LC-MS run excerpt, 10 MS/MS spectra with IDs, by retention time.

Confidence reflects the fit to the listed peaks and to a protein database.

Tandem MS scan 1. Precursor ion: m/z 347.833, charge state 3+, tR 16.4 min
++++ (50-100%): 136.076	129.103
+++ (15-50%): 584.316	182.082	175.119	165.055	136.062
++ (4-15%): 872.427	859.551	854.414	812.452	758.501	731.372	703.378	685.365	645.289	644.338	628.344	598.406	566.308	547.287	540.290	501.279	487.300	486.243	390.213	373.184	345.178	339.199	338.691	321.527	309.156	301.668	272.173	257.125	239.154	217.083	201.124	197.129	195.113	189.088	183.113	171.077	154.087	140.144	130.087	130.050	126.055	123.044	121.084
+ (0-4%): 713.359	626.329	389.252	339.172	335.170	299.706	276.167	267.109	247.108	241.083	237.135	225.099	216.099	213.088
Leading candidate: SERKTEEY
Match probability: 99%
Not ruled out: none
Ions assigned: [(136.076, "imm(Y)"), (182.082, "y1"), (189.088, "a2"), (217.083, "b2"), (301.668, "b5^2"), (373.184, "b3"), (501.279, "b4"), (584.316, "b5-H2O"), (703.378, "a6"), (713.359, "b6-H2O"), (731.372, "b6")]

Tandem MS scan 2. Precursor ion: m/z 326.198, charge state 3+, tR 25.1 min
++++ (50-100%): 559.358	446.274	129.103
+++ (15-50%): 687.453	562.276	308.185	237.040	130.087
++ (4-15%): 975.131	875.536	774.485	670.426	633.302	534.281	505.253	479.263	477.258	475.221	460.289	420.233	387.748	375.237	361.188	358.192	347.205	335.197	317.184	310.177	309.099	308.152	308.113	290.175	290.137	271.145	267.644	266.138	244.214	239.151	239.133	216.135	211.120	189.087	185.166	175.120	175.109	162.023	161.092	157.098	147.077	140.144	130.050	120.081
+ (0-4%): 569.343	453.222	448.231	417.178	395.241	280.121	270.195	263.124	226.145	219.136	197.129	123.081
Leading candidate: TTSKIARTV
Match probability: 99%
Not ruled out: none
Ions assigned: [(175.109, "a2"), (219.136, "y2"), (290.137, "b3"), (317.184, "int TSK"), (375.237, "y3"), (387.748, "y7^2"), (446.274, "y4"), (559.358, "y5"), (670.426, "y6-NH3"), (687.453, "y6"), (774.485, "y7"), (875.536, "y8")]

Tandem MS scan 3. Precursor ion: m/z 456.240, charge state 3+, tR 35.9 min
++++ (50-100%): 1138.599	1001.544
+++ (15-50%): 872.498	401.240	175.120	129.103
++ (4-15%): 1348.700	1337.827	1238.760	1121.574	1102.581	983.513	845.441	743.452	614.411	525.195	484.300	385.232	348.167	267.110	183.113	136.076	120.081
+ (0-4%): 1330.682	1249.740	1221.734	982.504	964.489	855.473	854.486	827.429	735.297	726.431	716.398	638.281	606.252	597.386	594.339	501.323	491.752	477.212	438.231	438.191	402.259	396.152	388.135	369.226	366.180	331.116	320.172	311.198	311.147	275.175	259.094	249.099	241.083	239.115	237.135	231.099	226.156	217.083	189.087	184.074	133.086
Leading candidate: EVHEEELVARR
Match probability: 99%
Not ruled out: none
Ions assigned: [(175.120, "y1"), (231.099, "int EE-CO"), (237.135, "int VH"), (239.115, "int HE-CO"), (241.083, "int EE-H2O"), (249.099, "int HE-H2O"), (259.094, "int EE"), (267.110, "int HE"), (348.167, "b3-H2O"), (366.180, "b3"), (385.232, "y3-NH3"), (388.135, "int EEE"), (396.152, "int HEE"), (402.259, "y3"), (477.212, "b4-H2O"), (484.300, "y4-NH3"), (501.323, "y4"), (525.195, "int HEEE"), (597.386, "y5-NH3"), (606.252, "b5-H2O"), (614.411, "y5"), (726.431, "y6-NH3"), (735.297, "b6-H2O"), (743.452, "y6"), (854.486, "y7-H2O"), (855.473, "y7-NH3"), (872.498, "y7"), (1001.544, "y8"), (1121.574, "y9-NH3"), (1138.599, "y9")]

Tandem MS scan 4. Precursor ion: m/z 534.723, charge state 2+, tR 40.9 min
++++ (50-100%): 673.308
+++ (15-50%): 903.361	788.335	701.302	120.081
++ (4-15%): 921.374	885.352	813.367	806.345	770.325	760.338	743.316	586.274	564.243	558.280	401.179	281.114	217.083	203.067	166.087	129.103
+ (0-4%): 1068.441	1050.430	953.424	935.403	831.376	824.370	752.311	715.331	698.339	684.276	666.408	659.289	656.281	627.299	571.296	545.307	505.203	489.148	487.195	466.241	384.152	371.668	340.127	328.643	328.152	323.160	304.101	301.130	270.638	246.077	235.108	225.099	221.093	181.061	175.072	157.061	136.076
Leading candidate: DERYHSDF
Match probability: 99%
Not ruled out: none
Ions assigned: [(120.081, "imm(F)"), (136.076, "imm(Y)"), (166.087, "y1"), (175.072, "int SD-CO"), (203.067, "int SD"), (217.083, "a2"), (225.099, "int HS"), (281.114, "y2"), (301.130, "int YH"), (340.127, "int HSD"), (384.152, "b3-NH3"), (401.179, "b3"), (487.195, "y4-H2O"), (505.203, "y4"), (564.243, "b4"), (586.274, "int ERYH"), (673.308, "a5"), (684.276, "b5-NH3"), (701.302, "b5"), (760.338, "a6"), (770.325, "b6-H2O"), (788.335, "b6"), (824.370, "y6"), (885.352, "b7-H2O"), (903.361, "b7"), (935.403, "y7-H2O"), (1068.441, "p")]

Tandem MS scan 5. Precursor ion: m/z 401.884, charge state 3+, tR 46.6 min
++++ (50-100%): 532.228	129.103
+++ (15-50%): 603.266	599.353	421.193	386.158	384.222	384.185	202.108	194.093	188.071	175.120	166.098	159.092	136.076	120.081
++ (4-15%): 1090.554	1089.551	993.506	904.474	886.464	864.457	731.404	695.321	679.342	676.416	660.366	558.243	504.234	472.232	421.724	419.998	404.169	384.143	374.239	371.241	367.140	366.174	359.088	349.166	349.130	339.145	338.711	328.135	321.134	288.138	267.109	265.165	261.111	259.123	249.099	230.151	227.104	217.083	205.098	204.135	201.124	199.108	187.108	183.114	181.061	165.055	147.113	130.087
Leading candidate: LPEGKSSATKW
Match probability: 90%
Not ruled out: none
Ions assigned: [(159.092, "imm(W)"), (205.098, "y1"), (679.342, "y6"), (864.457, "y8"), (993.506, "y9"), (1090.554, "y10")]

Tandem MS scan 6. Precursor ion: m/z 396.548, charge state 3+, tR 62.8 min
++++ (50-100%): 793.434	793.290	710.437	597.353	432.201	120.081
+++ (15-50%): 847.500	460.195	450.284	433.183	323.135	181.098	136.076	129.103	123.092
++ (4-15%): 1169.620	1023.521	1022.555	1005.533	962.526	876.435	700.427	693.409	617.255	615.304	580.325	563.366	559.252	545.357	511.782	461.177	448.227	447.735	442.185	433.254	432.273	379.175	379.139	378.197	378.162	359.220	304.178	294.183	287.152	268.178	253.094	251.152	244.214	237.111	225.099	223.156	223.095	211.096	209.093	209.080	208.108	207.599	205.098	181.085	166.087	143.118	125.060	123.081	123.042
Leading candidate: QPDHLFRKF
Match probability: 99%
Not ruled out: none
Ions assigned: [(120.081, "imm(F)"), (166.087, "y1"), (208.108, "b2-H2O"), (209.093, "b2-NH3"), (223.156, "int HL-CO"), (225.099, "int DH-CO"), (251.152, "int HL"), (253.094, "int DH"), (294.183, "y2"), (304.178, "int FR"), (323.135, "b3-H2O"), (432.273, "y3-H2O"), (433.254, "y3-NH3"), (447.735, "b7^2"), (450.284, "y3"), (460.195, "b4-H2O"), (461.177, "b4-NH3"), (511.782, "b8^2"), (545.357, "int LFRK"), (580.325, "y4-NH3"), (597.353, "y4"), (693.409, "y5-NH3"), (710.437, "y5"), (847.500, "y6"), (962.526, "y7"), (1005.533, "b8-NH3"), (1022.555, "b8")]

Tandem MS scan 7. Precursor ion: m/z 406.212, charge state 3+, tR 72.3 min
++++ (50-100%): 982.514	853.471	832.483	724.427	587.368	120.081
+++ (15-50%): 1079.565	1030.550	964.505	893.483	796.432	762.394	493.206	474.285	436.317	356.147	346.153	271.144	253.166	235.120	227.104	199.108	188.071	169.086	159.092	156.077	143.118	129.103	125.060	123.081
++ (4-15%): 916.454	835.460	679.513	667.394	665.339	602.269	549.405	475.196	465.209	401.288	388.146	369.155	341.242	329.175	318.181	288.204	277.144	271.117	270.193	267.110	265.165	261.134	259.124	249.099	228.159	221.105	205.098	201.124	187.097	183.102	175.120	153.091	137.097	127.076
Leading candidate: HPEEHIRIW
Match probability: 99%
Not ruled out: none
Ions assigned: [(159.092, "imm(W)"), (205.098, "y1"), (235.120, "b2"), (318.181, "y2"), (346.153, "b3-H2O"), (356.147, "int PEE"), (465.209, "a4"), (474.285, "y3"), (475.196, "b4-H2O"), (493.206, "b4"), (587.368, "y4"), (724.427, "y5"), (762.394, "int PEEHIR"), (835.460, "y6-H2O"), (853.471, "y6"), (964.505, "y7-H2O"), (982.514, "y7"), (1079.565, "y8")]

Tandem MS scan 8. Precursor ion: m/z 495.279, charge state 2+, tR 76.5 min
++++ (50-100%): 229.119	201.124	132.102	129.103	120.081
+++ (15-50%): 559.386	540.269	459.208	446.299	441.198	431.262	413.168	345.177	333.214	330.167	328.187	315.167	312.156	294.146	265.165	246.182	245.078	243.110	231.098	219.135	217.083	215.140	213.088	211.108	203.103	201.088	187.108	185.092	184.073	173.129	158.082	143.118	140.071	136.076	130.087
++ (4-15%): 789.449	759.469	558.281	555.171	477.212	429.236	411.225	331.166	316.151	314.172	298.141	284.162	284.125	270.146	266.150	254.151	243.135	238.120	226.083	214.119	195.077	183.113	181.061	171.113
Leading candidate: ETAELLSKV
Match probability: 90%
Not ruled out: none
Ions assigned: [(203.103, "a2"), (213.088, "b2-H2O"), (215.140, "y4-NH3^2"), (231.098, "b2"), (246.182, "y2"), (284.125, "b3-H2O"), (333.214, "y3"), (413.168, "b4-H2O"), (446.299, "y4"), (559.386, "y5"), (759.469, "y7")]

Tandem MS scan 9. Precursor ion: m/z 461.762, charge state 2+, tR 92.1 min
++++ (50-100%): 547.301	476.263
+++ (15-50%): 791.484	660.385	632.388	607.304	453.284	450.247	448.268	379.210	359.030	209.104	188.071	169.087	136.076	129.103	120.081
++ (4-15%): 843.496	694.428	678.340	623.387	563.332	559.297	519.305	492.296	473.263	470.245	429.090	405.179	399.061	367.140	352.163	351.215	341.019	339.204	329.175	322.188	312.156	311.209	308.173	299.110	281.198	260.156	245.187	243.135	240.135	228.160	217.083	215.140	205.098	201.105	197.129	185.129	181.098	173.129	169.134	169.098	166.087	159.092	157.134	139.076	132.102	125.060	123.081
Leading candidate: MPAAVHALL
Match probability: 90%
Not ruled out: none
Ions assigned: [(132.102, "y1"), (201.105, "a2"), (245.187, "y2"), (453.284, "y4"), (470.245, "b5"), (607.304, "b6"), (623.387, "y6"), (678.340, "b7"), (694.428, "y7"), (791.484, "y8")]

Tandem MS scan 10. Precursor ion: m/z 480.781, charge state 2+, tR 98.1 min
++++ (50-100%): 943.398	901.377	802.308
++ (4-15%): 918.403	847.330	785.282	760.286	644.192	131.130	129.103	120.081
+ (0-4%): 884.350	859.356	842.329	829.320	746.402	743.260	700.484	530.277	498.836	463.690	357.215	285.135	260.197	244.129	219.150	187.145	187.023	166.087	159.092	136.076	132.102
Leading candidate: MEIRVVTL
Match probability: 90%
Not ruled out: none
Ions assigned: [(132.102, "y1"), (530.277, "b4"), (700.484, "y6")]

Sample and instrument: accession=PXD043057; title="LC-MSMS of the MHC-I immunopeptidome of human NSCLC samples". The sample was sourced from Homo sapiens. Recorded for this sample: material: lung tumor tissue; clinical group: non-small cell lung carcinoma; extract: MHC class I immunoprecipitation (W6/32), eluted peptides. The spectra come from peptides that were not subjected to protease digestion. The instrument used was orbitrap.